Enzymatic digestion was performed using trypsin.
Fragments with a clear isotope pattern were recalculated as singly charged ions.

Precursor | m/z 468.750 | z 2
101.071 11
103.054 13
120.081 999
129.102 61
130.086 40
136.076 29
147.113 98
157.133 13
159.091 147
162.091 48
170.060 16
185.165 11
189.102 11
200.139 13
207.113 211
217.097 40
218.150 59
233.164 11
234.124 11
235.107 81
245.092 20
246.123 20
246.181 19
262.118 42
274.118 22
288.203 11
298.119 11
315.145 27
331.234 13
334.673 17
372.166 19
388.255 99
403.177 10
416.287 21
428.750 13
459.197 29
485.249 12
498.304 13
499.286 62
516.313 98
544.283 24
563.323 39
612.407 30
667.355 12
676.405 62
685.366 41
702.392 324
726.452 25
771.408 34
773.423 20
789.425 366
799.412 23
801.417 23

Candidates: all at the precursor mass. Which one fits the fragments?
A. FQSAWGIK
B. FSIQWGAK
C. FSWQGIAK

C
How many b and y ions does each candidate match? 2 for A, 5 for B and 8 for C.

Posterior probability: 99%
Assignments: {"101.071": "immonium Q", "120.081": "immonium F", "129.102": "y1-H2O", "130.086": "y1-NH3", "147.113": "y1", "159.091": "immonium W", "200.139": "y2-H2O", "207.113": "a2", "217.097": "b2-H2O", "218.150": "y2", "235.107": "b2", "246.123": "internal-SW-CO", "274.118": "internal-SW", "315.145": "internal-WQ", "331.234": "y3", "372.166": "internal-WQG", "388.255": "y4", "403.177": "b3-H2O", "459.197": "internal-SWQG", "485.249": "internal-WQGI", "499.286": "y5-NH3", "516.313": "y5", "685.366": "y6-NH3", "702.392": "y6", "771.408": "y7-H2O", "789.425": "y7"}